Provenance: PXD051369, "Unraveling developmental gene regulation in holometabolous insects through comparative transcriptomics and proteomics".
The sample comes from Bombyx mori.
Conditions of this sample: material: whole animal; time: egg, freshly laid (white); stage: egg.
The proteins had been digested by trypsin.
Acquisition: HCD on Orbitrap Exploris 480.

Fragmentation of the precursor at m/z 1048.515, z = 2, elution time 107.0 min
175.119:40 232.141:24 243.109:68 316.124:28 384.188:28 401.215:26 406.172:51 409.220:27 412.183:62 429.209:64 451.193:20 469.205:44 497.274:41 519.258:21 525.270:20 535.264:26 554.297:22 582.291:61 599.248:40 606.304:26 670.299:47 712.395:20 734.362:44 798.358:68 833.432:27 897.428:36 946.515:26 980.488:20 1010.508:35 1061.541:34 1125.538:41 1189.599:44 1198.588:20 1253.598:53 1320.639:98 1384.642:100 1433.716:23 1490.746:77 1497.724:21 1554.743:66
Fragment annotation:
y1 +R	175.12
y2 +G	232.14
y6	670.30
y7 +Q	798.36
y8 +V	897.43
y9 +L	1010.51
y10 +D	1125.54
y11 +Q	1253.60
y12 +M	1384.64
y13 +I	1497.72
y14 +G	1554.74
b5	429.21
b8 +LGI	712.40
y5-CH4SO	535.26
y6-CH4SO	606.30
y7-CH4SO	734.36
y8-CH4SO	833.43
y9-CH4SO	946.52
y10-CH4SO	1061.54
y11-CH4SO	1189.60
y12-CH4SO	1320.64
y13-CH4SO	1433.72
y14-CH4SO	1490.75
b5-NH3	412.18
b6-NH3	525.27
b7-NH3	582.29
a5	401.22
int SGGN	316.12
Possible sequences:
1. ISGGNLGIMQDLVQAGYM[Oxidation]GR, probability 99%
Mods: oxidation on M18
Molecular formula: C88H146N26O29S2
Calculated monoisotopic mass: 2095.0190 Da
Bonds covered: 12 of 19
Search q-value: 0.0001
Source protein: Trifunctional enzyme subunit alpha, mitochondrial (692820, Q2F686)
Protein positions: 609-628
Observed mass: 2095.015 Da